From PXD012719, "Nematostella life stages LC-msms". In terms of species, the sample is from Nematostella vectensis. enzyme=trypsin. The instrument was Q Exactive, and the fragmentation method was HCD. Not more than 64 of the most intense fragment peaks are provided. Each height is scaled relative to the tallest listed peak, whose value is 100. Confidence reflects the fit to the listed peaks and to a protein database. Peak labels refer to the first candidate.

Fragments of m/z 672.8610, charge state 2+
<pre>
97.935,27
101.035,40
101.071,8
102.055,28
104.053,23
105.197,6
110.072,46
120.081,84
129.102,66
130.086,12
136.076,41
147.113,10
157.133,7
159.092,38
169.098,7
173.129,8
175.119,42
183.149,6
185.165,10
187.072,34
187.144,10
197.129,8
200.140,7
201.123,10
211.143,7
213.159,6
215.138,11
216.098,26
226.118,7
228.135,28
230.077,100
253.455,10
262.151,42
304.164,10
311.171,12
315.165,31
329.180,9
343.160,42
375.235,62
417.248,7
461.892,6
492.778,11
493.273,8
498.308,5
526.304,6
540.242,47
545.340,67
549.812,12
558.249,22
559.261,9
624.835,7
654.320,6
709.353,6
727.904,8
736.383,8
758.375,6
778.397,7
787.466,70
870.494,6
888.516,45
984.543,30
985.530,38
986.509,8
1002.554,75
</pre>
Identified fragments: y1 +R = 175.119, y2 +S = 262.151, y3 +L = 375.235, y5 +GI = 545.340, y7 +IE = 787.466, y8 +T = 888.516, y9 +N = 1002.554, b1 +(carb)-G = 101.035, b2 +E = 230.077, b3 +L = 343.160, b5 +NT = 558.249, y6-NH3++ = 329.180, y9-H2O = 984.543, y9-NH3 = 985.530, y9-H2O++ = 492.778, y9-NH3++ = 493.273, y10-NH3++ = 549.812, b5-H2O = 540.242, a3 = 315.165, int LS-CO = 173.129, int EG = 187.072, int TI-CO = 187.144, int TI-H2O = 197.129, int LN-CO = 200.140, int LS = 201.123, int TI = 215.138, int NT = 216.098, int LN = 228.135, immonium E = 102.055
Candidate sequences: {"(carb)-GELNTIEGILSR": "probable, 90%"}
Modifications: carbamylation on the N-terminus
Chemical formula: C56H97N17O21
Theoretical neutral mass: 1343.7045 Da
Explained intensity: 64%
Source protein: Zinc finger ZPR1-type domain-containing protein (NEMVEDRAFT_v1g186301, A7S6J5)
Neutral mass: 1343.707 Da
Order taken from the database: I6-E7, G8-I9